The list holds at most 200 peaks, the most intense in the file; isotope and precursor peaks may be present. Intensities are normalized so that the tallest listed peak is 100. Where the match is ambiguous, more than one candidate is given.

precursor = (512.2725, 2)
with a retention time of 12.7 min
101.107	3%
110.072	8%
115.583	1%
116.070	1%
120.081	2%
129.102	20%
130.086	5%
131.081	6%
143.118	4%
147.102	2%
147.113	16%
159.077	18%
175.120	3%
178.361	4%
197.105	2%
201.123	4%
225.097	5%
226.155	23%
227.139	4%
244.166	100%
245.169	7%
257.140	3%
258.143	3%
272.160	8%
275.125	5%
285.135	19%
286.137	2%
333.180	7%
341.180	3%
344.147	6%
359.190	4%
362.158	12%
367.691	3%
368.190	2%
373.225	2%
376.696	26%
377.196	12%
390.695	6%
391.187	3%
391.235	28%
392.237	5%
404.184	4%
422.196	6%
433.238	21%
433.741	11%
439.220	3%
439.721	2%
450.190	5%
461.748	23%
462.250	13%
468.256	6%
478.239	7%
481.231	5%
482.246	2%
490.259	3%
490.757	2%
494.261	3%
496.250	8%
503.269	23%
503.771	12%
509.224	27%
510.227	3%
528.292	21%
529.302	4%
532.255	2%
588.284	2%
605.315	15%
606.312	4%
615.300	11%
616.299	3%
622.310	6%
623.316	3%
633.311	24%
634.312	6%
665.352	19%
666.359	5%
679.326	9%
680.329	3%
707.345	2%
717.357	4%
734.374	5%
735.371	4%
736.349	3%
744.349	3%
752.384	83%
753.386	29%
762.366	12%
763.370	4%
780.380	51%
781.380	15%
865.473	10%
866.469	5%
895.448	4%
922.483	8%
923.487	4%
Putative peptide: TGISHHFPK, confident, 99%
Chemical formula: C47H70N14O12
Monoisotopic mass: 1022.5298 Da
Bond coverage: 8 of 8
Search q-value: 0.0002
From protein: Transcriptional regulator, TetR family (VC_A0917, Q9KL32)
Peak labels:
m/z 147.113: y1
m/z 244.166: y2
m/z 391.235: y3
m/z 528.292: y4
m/z 665.352: y5
m/z 333.180: y5²⁺
m/z 752.384: y6
m/z 376.696: y6²⁺
m/z 865.473: y7
m/z 433.238: y7²⁺
m/z 922.483: y8
m/z 461.748: y8²⁺
m/z 159.077: b2
m/z 272.160: b3
m/z 359.190: b4
m/z 496.250: b5
m/z 633.311: b6
m/z 780.380: b7
m/z 390.695: b7²⁺
m/z 439.220: b8²⁺
m/z 129.102: y1-H2O
m/z 130.086: y1-NH3
m/z 226.155: y2-H2O
m/z 227.139: y2-NH3
m/z 373.225: y3-H2O
m/z 734.374: y6-H2O
m/z 367.691: y6-H2O²⁺
m/z 341.180: b4-H2O
m/z 478.239: b5-H2O
m/z 615.300: b6-H2O
m/z 762.366: b7-H2O
m/z 131.081: a2
m/z 468.256: a5
m/z 605.315: a6
m/z 503.269: precursor-H2O²⁺
m/z 197.105: SH-CO internal
m/z 201.123: IS internal
m/z 225.097: SH internal
m/z 257.140: HF-CO internal
m/z 258.143: GIS internal
m/z 275.125: HH internal
m/z 285.135: HF internal
m/z 344.147: SHH-H2O internal
m/z 362.158: SHH internal
m/z 422.196: HHF internal
m/z 509.224: SHHF internal
m/z 101.107: imm K
m/z 110.072: imm H
m/z 120.081: imm F
m/z 245.169: y2 iso1
m/z 286.137: HF internal iso1
m/z 368.190: y6-H2O²⁺ iso1
m/z 377.196: y6²⁺ iso1
m/z 392.237: y3 iso1
m/z 433.741: y7²⁺ iso1
m/z 439.721: b8²⁺ iso1
m/z 462.250: y8²⁺ iso1
m/z 503.771: precursor-H2O²⁺ iso1
m/z 510.227: SHHF internal iso1
m/z 606.312: a6 iso1
m/z 616.299: b6-H2O iso1
m/z 634.312: b6 iso1
m/z 666.359: y5 iso1
m/z 735.371: y6-H2O iso1
m/z 753.386: y6 iso1
m/z 763.370: b7-H2O iso1
m/z 781.380: b7 iso1
m/z 866.469: y7 iso1
m/z 923.487: y8 iso1

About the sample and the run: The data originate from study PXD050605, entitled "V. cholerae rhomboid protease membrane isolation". This one is from Vibrio cholerae O1 biovar El Tor str. N16961. Sample details: strain: N16961; material: membrane fraction; fraction: gel band 10. Digested with trypsin. The mass spectrometer was Orbitrap Fusion Lumos.